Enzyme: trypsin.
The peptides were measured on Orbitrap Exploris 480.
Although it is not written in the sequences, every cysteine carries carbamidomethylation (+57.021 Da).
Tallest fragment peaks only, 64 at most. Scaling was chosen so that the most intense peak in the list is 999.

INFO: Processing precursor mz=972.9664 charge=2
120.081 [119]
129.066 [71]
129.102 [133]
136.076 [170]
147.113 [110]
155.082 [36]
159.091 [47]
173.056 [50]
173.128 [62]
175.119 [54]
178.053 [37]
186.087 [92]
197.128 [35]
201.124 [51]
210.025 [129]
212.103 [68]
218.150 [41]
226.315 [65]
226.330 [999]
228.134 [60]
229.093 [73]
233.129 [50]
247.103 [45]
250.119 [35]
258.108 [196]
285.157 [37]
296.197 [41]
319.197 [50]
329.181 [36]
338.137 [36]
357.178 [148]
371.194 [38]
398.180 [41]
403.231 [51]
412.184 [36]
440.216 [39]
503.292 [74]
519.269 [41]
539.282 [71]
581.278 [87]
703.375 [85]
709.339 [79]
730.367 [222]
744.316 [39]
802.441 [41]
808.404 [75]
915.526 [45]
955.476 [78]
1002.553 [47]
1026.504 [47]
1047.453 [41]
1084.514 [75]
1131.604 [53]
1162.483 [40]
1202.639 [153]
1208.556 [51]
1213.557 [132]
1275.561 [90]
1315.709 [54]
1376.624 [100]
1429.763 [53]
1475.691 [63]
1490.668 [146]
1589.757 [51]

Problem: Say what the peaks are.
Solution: 147.11: y1 +K, 519.27: y3 +WW, 730.37: y5 +PN, 1047.45: y8 +DSD, 1162.48: y9 +D, 1275.56: y10 +L, 1475.69: y12 +TV, 129.07: b2 +AG, 258.11: b3 +E, 357.18: b4 +V, 129.10: y1-18, 329.18: a4, 159.09: Imm-W

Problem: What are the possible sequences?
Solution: AGEVITVLDDSDPNWWK (98%)

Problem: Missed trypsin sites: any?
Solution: Count: 0.